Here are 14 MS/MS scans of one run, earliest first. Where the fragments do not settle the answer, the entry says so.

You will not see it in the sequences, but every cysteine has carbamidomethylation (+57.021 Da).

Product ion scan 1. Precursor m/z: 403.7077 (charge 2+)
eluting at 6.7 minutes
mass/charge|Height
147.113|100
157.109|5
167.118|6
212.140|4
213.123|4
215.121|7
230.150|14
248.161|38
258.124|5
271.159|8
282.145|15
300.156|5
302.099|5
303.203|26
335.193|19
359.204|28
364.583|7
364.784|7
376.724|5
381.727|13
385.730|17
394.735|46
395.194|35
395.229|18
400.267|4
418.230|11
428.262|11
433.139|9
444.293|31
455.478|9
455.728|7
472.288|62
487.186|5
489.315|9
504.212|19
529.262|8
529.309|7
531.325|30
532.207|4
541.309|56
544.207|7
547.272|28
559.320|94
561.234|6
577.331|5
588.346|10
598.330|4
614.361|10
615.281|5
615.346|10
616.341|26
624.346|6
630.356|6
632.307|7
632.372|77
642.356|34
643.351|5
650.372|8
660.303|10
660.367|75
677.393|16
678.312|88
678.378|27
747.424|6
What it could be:
#1 MSGLDGVK, 0.70
#2 none of these, 0.30
Fragment assignments: 147.113 -> y1; 303.203 -> y3; 418.230 -> y4; 504.212 -> b5; 561.234 -> b6; 660.303 -> b7; 632.307 -> a7; 395.194 -> prec-NH3²⁺

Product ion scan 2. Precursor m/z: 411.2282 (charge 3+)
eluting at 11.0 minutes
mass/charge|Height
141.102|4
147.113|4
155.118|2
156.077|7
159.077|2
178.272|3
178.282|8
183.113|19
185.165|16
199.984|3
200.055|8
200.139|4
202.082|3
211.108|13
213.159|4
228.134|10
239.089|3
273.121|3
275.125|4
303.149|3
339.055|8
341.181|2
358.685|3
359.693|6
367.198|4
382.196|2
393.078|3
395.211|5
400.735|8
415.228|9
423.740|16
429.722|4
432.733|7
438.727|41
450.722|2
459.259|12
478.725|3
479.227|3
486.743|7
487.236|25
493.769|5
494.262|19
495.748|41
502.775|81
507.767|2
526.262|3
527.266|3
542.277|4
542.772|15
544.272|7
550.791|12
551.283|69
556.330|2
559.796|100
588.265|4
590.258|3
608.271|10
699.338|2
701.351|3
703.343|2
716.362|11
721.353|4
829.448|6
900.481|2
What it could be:
#1 LNSALCNRRK, 0.95
Modifications: only the fixed ones
Calculated monoisotopic mass: 1230.6615 Da
Share of listed intensity explained: 55%
Fragment assignments: 147.113 -> y1; 367.198 -> y5²⁺; 423.740 -> y6²⁺; 459.259 -> y7²⁺; 502.775 -> y8²⁺; 559.796 -> y9²⁺; 228.134 -> b2; 556.330 -> y4-NH3; 716.362 -> y5-NH3; 358.685 -> y5-NH3²⁺; 829.448 -> y6-NH3; 415.228 -> y6-NH3²⁺; 900.481 -> y7-NH3; 493.769 -> y8-H2O²⁺; 494.262 -> y8-NH3²⁺; 550.791 -> y9-H2O²⁺; 551.283 -> y9-NH3²⁺; 211.108 -> b2-NH3; 200.139 -> a2; 159.077 -> int(SA); 202.082 -> int(NS); 273.121 -> int(NSA)

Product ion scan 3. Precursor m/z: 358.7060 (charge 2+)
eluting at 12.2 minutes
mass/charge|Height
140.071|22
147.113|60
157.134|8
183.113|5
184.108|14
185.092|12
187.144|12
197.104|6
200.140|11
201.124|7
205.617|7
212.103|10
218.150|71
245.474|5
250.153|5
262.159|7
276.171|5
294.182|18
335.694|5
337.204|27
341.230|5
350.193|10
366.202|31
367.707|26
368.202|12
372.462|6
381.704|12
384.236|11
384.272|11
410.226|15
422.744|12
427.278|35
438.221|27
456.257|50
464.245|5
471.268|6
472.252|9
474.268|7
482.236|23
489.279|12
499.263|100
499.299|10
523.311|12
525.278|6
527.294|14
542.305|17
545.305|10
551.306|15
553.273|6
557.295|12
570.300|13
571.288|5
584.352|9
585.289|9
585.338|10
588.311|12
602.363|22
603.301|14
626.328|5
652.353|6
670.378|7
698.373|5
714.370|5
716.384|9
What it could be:
#1 KAGAGNAK, 0.30
#2 none of these, 0.70
Fragment assignments: 147.113 -> y1; 218.150 -> y2; 588.311 -> y7; 200.140 -> b2; 499.263 -> b6; 570.300 -> b7; 201.124 -> y2-NH3; 571.288 -> y7-NH3; 183.113 -> b2-NH3; 184.108 -> b5-H2O²⁺; 482.236 -> b6-NH3; 553.273 -> b7-NH3; 471.268 -> a6; 542.305 -> a7; 350.193 -> prec-NH3²⁺

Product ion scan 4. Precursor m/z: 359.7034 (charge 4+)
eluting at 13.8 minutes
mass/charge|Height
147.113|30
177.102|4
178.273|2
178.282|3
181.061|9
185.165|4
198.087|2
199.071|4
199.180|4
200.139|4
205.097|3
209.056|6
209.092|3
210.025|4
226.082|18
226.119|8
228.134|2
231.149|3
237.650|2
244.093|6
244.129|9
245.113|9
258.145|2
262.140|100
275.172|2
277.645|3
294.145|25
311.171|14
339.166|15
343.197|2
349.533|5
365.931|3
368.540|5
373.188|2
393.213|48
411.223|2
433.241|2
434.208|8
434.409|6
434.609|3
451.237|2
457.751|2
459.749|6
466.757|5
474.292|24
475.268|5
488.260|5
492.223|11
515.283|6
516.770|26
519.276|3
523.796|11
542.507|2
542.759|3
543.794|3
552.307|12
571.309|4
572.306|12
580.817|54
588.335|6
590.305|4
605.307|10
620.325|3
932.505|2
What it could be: unassigned

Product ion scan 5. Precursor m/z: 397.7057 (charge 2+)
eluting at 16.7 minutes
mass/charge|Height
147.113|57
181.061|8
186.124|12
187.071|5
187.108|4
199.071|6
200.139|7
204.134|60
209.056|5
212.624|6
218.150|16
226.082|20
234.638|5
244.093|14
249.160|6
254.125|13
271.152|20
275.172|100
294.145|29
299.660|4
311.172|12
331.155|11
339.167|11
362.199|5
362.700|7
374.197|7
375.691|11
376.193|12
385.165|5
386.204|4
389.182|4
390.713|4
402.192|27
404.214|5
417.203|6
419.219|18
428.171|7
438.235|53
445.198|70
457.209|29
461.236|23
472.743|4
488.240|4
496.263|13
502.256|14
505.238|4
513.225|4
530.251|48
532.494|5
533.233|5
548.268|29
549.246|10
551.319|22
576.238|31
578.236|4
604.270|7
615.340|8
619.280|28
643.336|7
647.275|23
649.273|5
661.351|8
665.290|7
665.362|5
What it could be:
#1 ENLYAGK, 0.95
Modifications: none
Calculated monoisotopic mass: 793.3970 Da
Share of listed intensity explained: 35%
Fragment assignments: 147.113 -> y1; 204.134 -> y2; 275.172 -> y3; 438.235 -> y4; 551.319 -> y5; 665.362 -> y6; 244.093 -> b2; 186.124 -> y2-H2O; 187.108 -> y2-NH3; 226.082 -> b2-H2O; 339.167 -> b3-H2O
Probable co-eluting peptide: NRMQLSGEGAK, 3+, precursor 397.54. Ions: 218.150 -> y2; 271.152 -> b2; 402.192 -> b3; 404.214 -> y4; 461.236 -> y5; 530.251 -> b4; 548.268 -> y6; 643.336 -> b5; 661.351 -> y7

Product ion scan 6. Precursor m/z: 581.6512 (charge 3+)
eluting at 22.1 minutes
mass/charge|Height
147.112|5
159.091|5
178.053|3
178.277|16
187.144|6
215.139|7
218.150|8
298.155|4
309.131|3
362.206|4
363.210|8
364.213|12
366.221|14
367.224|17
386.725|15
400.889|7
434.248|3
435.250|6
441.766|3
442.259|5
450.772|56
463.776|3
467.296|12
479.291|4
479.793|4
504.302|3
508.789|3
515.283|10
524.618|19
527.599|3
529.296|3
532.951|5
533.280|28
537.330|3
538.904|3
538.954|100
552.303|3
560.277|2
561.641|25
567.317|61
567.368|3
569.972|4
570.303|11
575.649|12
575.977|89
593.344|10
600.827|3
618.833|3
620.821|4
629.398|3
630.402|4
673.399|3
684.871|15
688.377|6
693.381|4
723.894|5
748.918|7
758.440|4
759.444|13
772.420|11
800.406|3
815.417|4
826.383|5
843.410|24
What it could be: none found

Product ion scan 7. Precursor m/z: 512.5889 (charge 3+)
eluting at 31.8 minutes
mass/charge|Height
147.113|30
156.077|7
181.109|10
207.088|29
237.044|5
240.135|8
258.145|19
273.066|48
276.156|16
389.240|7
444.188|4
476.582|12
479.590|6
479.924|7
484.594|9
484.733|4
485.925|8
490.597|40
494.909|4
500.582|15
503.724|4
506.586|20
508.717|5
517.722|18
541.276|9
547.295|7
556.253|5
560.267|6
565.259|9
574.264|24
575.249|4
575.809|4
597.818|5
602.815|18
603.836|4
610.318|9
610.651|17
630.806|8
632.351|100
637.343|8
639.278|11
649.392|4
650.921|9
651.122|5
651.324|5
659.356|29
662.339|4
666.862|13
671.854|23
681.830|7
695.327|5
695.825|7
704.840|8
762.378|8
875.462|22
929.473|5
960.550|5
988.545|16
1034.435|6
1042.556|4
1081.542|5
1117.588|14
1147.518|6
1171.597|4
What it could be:
#1 [Acetyl]-EDNCIRGFILEK, 0.60
#2 none of these, 0.40
Fragment assignments: 147.113 -> y1; 276.156 -> y2; 389.240 -> y3; 649.392 -> y5; 444.188 -> b7²⁺; 1034.435 -> b8; 517.722 -> b8²⁺; 1147.518 -> b9; 574.264 -> b9²⁺; 630.806 -> b10²⁺; 695.327 -> b11²⁺; 258.145 -> y2-H2O; 508.717 -> b8-H2O²⁺; 565.259 -> b9-H2O²⁺; 506.586 -> prec-H2O³⁺; 695.825 -> b11²⁺ 13C

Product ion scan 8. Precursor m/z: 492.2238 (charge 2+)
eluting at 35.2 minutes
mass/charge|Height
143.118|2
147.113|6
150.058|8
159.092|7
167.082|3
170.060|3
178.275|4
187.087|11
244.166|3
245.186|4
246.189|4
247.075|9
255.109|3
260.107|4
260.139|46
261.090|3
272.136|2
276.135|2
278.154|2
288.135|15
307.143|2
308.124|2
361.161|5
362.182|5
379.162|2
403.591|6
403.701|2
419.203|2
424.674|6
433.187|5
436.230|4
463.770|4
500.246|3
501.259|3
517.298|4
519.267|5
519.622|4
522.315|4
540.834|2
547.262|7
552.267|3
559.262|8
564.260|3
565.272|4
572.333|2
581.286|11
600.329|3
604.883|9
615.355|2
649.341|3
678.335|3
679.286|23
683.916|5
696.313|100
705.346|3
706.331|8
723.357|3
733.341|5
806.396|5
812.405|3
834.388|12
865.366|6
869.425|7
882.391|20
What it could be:
#1 TWRDM[Oxidation]MK, 0.30
#2 TWDRM[Oxidation]MK, 0.10
#3 none of these, 0.60
The order of two neighbouring residues is in doubt.
Fragment assignments (top candidate): 147.113 -> y1; 278.154 -> y2; 696.313 -> y5; 882.391 -> y6; 288.135 -> b2; 559.262 -> b4; 679.286 -> y5-NH3; 865.366 -> y6-NH3; 433.187 -> y6-NH3²⁺; 260.139 -> a2; 272.136 -> int(RD); 159.092 -> immonium W

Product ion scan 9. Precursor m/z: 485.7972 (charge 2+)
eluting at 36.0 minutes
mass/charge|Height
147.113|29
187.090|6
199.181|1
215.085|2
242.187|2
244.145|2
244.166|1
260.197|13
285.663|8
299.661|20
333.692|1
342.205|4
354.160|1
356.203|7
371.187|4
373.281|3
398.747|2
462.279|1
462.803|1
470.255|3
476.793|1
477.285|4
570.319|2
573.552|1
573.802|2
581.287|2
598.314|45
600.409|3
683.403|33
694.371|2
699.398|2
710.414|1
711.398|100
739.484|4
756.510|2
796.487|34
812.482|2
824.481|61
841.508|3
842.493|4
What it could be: unassigned

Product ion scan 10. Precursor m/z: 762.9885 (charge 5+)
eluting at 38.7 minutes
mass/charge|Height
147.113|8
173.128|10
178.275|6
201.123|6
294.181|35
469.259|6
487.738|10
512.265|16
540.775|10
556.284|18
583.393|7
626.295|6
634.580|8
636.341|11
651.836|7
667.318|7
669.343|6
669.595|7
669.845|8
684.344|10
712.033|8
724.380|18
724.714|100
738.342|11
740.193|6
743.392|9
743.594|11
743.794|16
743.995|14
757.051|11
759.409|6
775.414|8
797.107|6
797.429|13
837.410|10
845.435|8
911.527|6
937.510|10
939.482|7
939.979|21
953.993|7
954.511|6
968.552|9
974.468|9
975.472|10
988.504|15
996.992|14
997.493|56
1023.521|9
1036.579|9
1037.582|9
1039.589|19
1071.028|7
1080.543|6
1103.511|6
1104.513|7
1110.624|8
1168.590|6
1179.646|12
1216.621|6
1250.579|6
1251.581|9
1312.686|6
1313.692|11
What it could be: no reliable match

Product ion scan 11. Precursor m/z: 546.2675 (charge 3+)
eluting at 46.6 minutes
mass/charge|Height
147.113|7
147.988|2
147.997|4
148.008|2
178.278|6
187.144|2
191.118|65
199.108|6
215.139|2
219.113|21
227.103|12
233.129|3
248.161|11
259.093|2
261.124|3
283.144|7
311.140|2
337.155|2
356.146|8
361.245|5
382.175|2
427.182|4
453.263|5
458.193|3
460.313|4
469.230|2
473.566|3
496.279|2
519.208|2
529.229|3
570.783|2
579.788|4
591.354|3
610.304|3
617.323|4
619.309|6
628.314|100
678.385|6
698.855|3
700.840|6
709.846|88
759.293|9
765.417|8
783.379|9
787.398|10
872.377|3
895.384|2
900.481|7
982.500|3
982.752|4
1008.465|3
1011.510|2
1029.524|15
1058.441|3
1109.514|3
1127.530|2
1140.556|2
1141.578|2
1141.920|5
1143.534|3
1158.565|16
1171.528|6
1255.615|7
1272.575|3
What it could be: no reliable match

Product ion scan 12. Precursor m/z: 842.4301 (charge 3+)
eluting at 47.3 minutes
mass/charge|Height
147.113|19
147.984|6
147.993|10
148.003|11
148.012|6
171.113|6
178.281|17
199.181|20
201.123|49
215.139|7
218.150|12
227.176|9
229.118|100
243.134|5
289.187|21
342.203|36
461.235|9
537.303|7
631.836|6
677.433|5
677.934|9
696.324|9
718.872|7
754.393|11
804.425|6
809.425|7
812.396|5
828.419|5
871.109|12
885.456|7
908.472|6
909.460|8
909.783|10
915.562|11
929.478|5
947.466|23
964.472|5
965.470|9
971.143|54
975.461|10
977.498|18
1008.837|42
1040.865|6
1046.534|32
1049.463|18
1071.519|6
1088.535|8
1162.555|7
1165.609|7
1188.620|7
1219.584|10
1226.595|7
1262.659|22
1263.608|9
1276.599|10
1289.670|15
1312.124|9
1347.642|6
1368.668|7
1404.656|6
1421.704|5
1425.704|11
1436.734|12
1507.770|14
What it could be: unassigned
A peptide near this m/z would explain some peaks: VEIIANDQGNRTTPSYVAFTDTERLIGDAAK, 4+, precursor 842.18. Ions: 147.113 -> y1; 218.150 -> y2; 229.118 -> b2; 289.187 -> y3; 342.203 -> b3; 461.235 -> y5; 1188.620 -> y11; 1289.670 -> y12; 1436.734 -> y13; 1507.770 -> y14

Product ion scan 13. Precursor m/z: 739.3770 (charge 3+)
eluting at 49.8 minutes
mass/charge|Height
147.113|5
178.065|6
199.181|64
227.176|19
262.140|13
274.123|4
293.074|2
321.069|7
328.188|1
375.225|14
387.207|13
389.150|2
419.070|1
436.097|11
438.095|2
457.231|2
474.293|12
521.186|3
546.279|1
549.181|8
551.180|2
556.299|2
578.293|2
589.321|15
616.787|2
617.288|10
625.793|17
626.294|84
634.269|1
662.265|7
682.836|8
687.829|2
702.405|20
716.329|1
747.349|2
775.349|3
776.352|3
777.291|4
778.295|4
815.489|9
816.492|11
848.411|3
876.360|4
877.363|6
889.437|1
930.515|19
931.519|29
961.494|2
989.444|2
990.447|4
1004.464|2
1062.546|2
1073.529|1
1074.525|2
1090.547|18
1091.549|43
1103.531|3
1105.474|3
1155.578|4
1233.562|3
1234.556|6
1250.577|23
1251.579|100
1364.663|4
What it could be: no confident match
A peptide near this m/z would explain some peaks: LICCDILDVLDK, 2+, precursor 738.88. Ions: 147.113 -> y1; 227.176 -> b2; 262.140 -> y2; 375.225 -> y3; 387.207 -> b3; 474.293 -> y4; 589.321 -> y5; 662.265 -> b5; 702.405 -> y6; 775.349 -> b6; 815.489 -> y7; 930.515 -> y8; 1090.547 -> y9; 1250.577 -> y10

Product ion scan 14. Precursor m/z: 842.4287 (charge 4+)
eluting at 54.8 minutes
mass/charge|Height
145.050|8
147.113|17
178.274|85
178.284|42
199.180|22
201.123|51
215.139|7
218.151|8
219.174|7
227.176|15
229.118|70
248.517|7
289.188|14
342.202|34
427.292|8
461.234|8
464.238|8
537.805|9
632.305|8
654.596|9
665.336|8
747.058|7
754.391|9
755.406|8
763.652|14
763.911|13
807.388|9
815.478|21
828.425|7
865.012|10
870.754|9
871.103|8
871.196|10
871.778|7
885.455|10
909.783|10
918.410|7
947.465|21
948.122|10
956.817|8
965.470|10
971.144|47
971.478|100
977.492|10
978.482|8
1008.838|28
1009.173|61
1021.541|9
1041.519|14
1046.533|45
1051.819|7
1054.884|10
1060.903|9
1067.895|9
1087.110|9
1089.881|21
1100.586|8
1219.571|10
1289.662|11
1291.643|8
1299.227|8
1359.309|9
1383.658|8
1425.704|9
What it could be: no peptide assigned

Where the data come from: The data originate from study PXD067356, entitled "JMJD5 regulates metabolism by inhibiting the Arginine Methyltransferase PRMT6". The study's record names Homo sapiens and Mus musculus. Conditions of this sample: genotype: JMJD5 catalytically dead mutant. Protease: trypsin. Spectra were acquired by HCD fragmentation; the instrument was Orbitrap Fusion Lumos.